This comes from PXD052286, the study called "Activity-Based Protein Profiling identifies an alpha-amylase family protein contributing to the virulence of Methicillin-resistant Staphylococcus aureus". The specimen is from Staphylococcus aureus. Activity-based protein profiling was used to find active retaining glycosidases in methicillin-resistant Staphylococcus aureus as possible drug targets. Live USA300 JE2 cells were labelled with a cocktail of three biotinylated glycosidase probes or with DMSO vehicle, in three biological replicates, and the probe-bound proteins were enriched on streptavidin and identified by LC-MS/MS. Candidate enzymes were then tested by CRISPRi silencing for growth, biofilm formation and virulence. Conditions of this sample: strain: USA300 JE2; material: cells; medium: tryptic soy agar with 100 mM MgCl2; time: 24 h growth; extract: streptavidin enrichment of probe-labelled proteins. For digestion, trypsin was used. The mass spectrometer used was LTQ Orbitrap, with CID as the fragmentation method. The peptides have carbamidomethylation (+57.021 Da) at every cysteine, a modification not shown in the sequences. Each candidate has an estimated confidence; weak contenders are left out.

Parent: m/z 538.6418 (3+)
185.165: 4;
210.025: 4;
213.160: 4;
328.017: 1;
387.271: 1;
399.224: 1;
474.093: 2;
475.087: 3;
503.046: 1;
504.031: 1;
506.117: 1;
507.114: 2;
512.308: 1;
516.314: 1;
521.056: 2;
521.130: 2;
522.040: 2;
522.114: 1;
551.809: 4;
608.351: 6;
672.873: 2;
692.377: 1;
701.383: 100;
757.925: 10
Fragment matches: a2+ 185.165, b2+ 213.160, y3+ 387.271, b4+ 399.224, b5+ 512.308, y4+ 516.314, y9++ 551.809, y10++ 608.351, y11++ 672.873, y12-H2O++ 692.377, y12++ 701.383, y13++ 757.925
What it could be: {"VLGEITEDKLEIVR": "99%"}
Mods: none
Formula: C71H124N18O24
Calculated mass: 1612.9036 Da
Intensity explained: 85%
Source protein: GMP synthase [glutamine-hydrolyzing] (guaA, P64296)
Position in protein: 400-413
Species: Staphylococcus aureus
Measured neutral mass: 1612.904 Da